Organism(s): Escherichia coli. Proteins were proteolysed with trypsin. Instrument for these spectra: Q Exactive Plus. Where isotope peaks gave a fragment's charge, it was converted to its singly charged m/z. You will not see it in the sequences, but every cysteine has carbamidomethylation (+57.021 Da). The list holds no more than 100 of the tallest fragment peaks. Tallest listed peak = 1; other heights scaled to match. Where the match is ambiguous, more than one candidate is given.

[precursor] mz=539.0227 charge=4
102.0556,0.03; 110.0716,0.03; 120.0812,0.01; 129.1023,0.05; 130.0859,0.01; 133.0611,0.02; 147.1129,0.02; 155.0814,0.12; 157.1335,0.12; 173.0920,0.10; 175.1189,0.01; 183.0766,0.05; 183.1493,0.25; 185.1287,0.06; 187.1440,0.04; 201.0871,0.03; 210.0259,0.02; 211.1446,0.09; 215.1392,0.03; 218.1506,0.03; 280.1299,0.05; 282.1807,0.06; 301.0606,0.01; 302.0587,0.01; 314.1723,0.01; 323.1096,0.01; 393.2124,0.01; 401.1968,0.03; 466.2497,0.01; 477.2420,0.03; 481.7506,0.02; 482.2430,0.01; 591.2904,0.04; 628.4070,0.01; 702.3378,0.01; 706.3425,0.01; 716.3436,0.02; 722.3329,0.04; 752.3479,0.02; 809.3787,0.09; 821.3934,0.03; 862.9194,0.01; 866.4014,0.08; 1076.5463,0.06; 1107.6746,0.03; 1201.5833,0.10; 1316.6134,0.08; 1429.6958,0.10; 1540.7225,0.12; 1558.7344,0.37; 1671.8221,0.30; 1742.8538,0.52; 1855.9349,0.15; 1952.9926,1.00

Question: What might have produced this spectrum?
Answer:
1. EAPLAIELDHDKVMNMQAK [secure, 99%]

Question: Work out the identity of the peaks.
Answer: a(1) at 102.0556 | imm. H at 110.0716 | y(1)-H2O at 129.1023 | y(1)-NH3 at 130.0859 | y(1) at 147.1129 | internal LA-CO at 157.1335 | a(2) at 173.0920 | b(2)-H2O at 183.0766 | internal PL-CO at 183.1493 | internal LA at 185.1287 | b(2) at 201.0871 | internal PL at 211.1446 | y(2) at 218.1506 | b(3)-H2O at 280.1299 | internal APL at 282.1807 | internal AIE at 314.1723 | b(4)-H2O at 393.2124 | y(10)+++ at 401.1968 | y(4) at 477.2420 | y(5) at 591.2904 | y(12)-H2O++ at 706.3425 | y(6) at 722.3329 | y(7) at 821.3934 | y(15)-H2O++ at 862.9194 | y(10) at 1201.5833 | y(11) at 1316.6134 | y(12) at 1429.6958 | y(13)-H2O at 1540.7225 | y(13) at 1558.7344 | y(14) at 1671.8221 | y(15) at 1742.8538 | y(16) at 1855.9349 | y(17) at 1952.9926